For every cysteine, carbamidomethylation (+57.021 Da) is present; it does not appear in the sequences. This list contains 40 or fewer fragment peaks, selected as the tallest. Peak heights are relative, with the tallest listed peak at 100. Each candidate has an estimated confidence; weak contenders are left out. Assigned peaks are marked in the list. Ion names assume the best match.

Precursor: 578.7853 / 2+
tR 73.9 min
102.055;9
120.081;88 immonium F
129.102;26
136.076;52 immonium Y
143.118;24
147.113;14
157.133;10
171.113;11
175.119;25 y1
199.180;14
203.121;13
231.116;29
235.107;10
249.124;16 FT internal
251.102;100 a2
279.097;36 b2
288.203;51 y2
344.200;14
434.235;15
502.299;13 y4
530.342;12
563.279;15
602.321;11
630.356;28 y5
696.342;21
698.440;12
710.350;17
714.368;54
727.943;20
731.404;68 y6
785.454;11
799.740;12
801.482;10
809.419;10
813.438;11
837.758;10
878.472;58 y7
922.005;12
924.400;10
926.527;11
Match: DYFTQVDIR - very high, 99%
Modifications: none | Elemental formula: C52H77N13O17 | Calculated monoisotopic mass: 1155.5560 Da | Precursor error: +0.0 ppm | Cleavages seen: 6 of 8 | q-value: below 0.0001 | Neutral mass: 1155.556 Da | Order taken from the database: D1-Y2, V6-D7
Likely also present: DKGCIAYDVFESATR [z=3] - y4 434.235, y5 563.279, y6 710.350, y7 809.419

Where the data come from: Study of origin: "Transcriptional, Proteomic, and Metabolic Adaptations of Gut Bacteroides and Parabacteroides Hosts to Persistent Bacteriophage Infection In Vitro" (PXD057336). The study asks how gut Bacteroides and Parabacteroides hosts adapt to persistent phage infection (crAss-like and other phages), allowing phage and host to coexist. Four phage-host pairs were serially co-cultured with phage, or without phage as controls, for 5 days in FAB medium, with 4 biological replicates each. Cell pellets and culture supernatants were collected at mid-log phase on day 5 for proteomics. Enzyme: trypsin. Acquired on Orbitrap Exploris 480 with HCD.